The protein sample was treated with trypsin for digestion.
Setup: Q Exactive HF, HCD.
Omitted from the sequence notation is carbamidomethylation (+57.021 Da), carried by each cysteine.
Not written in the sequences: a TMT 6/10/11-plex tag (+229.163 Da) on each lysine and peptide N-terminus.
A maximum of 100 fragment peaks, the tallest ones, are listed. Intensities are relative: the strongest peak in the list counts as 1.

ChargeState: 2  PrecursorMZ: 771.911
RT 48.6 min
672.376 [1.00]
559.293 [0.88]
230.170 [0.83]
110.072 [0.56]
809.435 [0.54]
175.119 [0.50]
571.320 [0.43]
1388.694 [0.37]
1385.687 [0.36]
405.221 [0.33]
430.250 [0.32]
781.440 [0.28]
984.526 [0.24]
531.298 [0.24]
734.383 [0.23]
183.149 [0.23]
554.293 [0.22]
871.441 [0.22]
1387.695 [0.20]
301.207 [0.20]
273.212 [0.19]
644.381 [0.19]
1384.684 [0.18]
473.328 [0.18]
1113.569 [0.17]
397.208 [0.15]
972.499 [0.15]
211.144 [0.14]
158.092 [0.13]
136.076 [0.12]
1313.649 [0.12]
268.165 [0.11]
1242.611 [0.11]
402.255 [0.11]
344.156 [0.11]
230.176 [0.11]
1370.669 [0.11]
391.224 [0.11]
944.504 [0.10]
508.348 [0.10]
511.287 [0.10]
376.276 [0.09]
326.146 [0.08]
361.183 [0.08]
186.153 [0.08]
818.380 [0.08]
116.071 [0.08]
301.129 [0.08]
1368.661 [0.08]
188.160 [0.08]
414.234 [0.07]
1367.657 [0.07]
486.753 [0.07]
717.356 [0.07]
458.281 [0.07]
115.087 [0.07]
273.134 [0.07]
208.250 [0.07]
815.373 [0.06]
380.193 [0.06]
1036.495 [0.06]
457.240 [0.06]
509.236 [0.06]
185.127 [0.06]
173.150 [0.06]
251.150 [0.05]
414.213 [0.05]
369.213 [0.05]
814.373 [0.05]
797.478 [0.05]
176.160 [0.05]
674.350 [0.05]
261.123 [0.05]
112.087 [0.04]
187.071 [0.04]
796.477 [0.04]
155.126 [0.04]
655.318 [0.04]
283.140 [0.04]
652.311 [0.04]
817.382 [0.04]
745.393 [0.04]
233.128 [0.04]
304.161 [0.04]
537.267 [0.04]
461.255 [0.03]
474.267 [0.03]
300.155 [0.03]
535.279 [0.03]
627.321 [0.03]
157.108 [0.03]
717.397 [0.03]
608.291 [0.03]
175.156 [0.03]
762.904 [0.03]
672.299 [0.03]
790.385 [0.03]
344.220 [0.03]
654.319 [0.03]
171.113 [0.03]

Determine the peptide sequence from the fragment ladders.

The precursor at m/z 771.911 with charge 2+ has a neutral mass of 1541.807 Da.

y ions, from the C-terminus, starting at water plus a proton (19.018):
y1 175.119: +156.101 = R
y2 304.161: +129.042 = E
y3 361.183: +57.022 = G
y4 474.267: +113.084 = L/I
y5 571.320: +97.053 = P
y6 734.383: +163.063 = Y
y7 871.441: +137.058 = H
y8 984.526: +113.085 = L/I
y9 1113.569: +129.043 = E
y10 1242.611: +129.042 = E
From the final y ion to the whole peptide (MH+): 300.20 = A with the terminal +229.16

b ladder from the N-terminus, baseline proton = 1.007:
b1 301.207: +300.200 = A with the terminal +229.16
b2 430.250: +129.043 = E
b3 559.293: +129.043 = E
b4 672.376: +113.083 = L/I
b5 809.435: +137.059 = H
b6 972.499: +163.064 = Y

The matched peptide is AEELHYPLGER, calculated mass 1541.804 Da. Telling L from I takes more than these masses.

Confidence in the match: very strong, 99%
Fragment assignments: [(110.072, "H immonium"), (112.087, "R-NH3 immonium"), (136.076, "Y immonium"), (157.108, "y1-H2O"), (158.092, "y1-NH3"), (171.113, "internal-LG"), (175.119, "y1"), (183.149, "internal-PL-CO"), (187.071, "internal-GE"), (211.144, "internal-PL"), (230.170, "whole tag"), (233.128, "internal-YP-CO"), (251.150, "internal-LH"), (261.123, "internal-YP"), (268.165, "internal-PLG"), (273.134, "internal-HY-CO"), (273.212, "a1"), (300.155, "internal-LGE"), (301.129, "internal-HY"), (301.207, "b1"), (304.161, "y2"), (344.156, "y3-NH3"), (361.183, "y3"), (380.193, "internal-ELH"), (397.208, "internal-PLGE"), (402.255, "a2"), (405.221, "b5^2"), (414.213, "internal-LHY"), (430.250, "b2"), (457.240, "y4-NH3"), (474.267, "y4"), (486.753, "b6^2"), (509.236, "internal-EELH"), (531.298, "a3"), (535.279, "b7^2"), (554.293, "y5-NH3"), (559.293, "b3"), (571.320, "y5"), (644.381, "a4"), (672.376, "b4"), (717.356, "y6-NH3"), (734.383, "y6"), (762.904, "precursor-H2O^2"), (781.440, "a5"), (809.435, "b5"), (871.441, "y7"), (944.504, "a6"), (972.499, "b6"), (984.526, "y8"), (1113.569, "y9"), (1242.611, "y10")]